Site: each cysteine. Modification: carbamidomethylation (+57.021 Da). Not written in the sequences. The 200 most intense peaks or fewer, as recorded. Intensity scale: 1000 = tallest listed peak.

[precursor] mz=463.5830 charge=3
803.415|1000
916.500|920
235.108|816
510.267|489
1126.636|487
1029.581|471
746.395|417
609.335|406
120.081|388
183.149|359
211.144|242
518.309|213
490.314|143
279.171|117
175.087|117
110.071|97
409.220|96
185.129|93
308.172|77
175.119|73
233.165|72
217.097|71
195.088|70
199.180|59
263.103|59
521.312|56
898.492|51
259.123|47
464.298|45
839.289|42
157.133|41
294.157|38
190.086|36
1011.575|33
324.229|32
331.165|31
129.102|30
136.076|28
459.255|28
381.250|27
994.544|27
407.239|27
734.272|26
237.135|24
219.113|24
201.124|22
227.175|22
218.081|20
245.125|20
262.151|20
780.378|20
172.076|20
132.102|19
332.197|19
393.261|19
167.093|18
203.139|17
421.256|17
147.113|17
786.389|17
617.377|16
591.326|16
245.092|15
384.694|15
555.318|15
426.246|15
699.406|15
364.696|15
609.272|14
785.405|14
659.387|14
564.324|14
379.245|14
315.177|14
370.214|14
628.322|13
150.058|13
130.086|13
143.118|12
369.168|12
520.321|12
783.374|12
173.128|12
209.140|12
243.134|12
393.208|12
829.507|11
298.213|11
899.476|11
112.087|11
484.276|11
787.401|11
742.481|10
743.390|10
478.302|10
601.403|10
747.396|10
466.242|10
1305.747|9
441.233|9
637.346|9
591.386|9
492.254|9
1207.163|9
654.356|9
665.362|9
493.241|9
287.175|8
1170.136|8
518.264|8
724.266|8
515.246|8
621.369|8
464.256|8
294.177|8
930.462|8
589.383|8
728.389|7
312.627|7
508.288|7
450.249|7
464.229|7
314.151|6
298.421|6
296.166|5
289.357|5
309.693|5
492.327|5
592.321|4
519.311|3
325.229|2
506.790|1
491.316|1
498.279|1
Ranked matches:
1. DFPLLGHVTFSR: very strong
PTMs: none; Molecular formula: C65H97N17O17; Calculated monoisotopic mass: 1387.7248 Da; Neutral mass: 1387.727 Da; Termini: one end was not made by the enzyme; Residues whose order the peaks leave open: D1-F2
Marked peaks:
m/z 110.071: immonium H
m/z 112.087: immonium R-NH3
m/z 120.081: immonium F
m/z 167.093: int GH-CO
m/z 173.128: int VT-CO
m/z 175.119: y1
m/z 183.149: int PL-CO
m/z 195.088: int GH
m/z 199.180: int LL-CO
m/z 201.124: int VT
m/z 209.140: int HV-CO
m/z 211.144: int PL
m/z 227.175: int LL
m/z 235.108: a2
m/z 237.135: int HV
m/z 245.092: b2-H2O
m/z 245.125: y2-NH3
m/z 262.151: y2
m/z 263.103: b2
m/z 294.157: int GHV
m/z 296.166: y5-H2O++
m/z 308.172: int LGH
m/z 324.229: int PLL
m/z 325.229: int PLL isotope
m/z 364.696: y6-H2O++
m/z 381.250: int PLLG
m/z 393.208: y7-H2O++
m/z 407.239: int LGHV
m/z 409.220: y3
m/z 421.256: int LLGH
m/z 492.254: y4-H2O
m/z 493.241: y4-NH3
m/z 510.267: y4
m/z 518.309: int PLLGH
m/z 519.311: int PLLGH isotope
m/z 591.326: y5-H2O
m/z 609.335: y5
m/z 617.377: int PLLGHV
m/z 728.389: y6-H2O
m/z 746.395: y6
m/z 747.396: y6 isotope
m/z 785.405: y7-H2O
m/z 786.389: y7-NH3
m/z 803.415: y7
m/z 898.492: y8-H2O
m/z 899.476: y8-NH3
m/z 916.500: y8
m/z 1011.575: y9-H2O
m/z 1029.581: y9
m/z 1126.636: y10

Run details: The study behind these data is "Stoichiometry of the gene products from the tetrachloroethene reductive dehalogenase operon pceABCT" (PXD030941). Proteins were proteolysed with trypsin. Which instrument? Orbitrap Exploris 480.